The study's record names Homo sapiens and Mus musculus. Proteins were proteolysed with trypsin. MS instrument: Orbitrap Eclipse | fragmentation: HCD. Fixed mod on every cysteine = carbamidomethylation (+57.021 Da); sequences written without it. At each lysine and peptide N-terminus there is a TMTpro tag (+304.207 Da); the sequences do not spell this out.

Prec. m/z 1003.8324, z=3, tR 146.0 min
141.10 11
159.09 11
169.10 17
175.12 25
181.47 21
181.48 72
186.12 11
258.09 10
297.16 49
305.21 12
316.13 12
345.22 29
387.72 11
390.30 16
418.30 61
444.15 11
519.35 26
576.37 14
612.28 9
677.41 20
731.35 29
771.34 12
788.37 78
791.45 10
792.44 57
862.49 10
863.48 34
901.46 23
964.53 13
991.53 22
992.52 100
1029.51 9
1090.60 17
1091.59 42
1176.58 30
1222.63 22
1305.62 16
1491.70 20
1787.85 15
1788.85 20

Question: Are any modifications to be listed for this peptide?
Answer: Yep: deamidation on N5.

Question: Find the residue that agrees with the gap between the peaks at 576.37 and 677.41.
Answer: The step is 101.04; threonine (T) has residue mass 101.05 and matches it.

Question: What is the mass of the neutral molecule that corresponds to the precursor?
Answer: Subtract 1.00728 from the m/z and multiply the result by 3: 3008.475 Da.

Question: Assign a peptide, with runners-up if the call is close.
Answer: ITGTN[Deamidated]AEVMPAQWEFQIGPCEGIR
Chance of being right: 98%

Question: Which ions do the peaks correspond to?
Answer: b7 = 992.52; y7 = 788.37; b1 = 418.30; b5 = 792.44; int PAQ = 297.16; b8 = 1091.59; b6 = 863.48; y10 = 1176.58; y6 = 731.35; y3 = 345.22; b2 = 519.35; y1 = 175.12; y8 = 901.46; b9 = 1222.63; b4 = 677.41; y12 = 1491.70; y15 isotope = 1788.85; int PA = 169.10; a1 = 390.30; y11 = 1305.62; y15 = 1787.85; b3 = 576.37; a7 = 964.53; y7-NH3 = 771.34; int WE = 316.13; tag ion = 305.21; int GPCE = 444.15; int PA-CO = 141.10; imm(W) = 159.09; int PC = 258.09; y9 = 1029.51; int PAQWE = 612.28

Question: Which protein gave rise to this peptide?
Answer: Glutamine synthetase (Glul, P15105, Mus musculus), residues 190 to 213.